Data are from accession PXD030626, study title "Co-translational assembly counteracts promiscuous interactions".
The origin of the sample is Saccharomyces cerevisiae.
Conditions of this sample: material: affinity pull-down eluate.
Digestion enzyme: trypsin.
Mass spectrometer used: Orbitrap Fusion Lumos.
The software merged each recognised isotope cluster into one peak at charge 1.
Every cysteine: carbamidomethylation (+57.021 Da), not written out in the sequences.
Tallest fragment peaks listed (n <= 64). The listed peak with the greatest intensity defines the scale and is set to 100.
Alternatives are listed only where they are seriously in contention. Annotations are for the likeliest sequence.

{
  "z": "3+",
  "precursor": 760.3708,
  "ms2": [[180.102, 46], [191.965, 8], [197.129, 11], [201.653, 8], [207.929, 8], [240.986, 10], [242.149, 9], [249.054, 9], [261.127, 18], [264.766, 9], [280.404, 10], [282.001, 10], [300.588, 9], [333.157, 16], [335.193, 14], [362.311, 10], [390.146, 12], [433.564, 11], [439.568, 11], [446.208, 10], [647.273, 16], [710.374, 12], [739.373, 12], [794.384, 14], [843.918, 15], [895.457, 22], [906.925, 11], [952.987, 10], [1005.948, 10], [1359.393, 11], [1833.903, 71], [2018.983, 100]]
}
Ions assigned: 197.129 b2-64; 242.149 int IQ; 261.127 b2; 333.157 int NAF; 335.193 y3; 446.208 b4; 710.374 y6; 794.384 y14^2; 843.918 y15^2; 895.457 y8; 1833.903 y16; 2018.983 y18
Putative IDs:
1. LM(ox)NAFVTIQNDVNAFIDSTK, carrying a sodium ion in place of a proton (+21.982 Da) at an undetermined site | 40%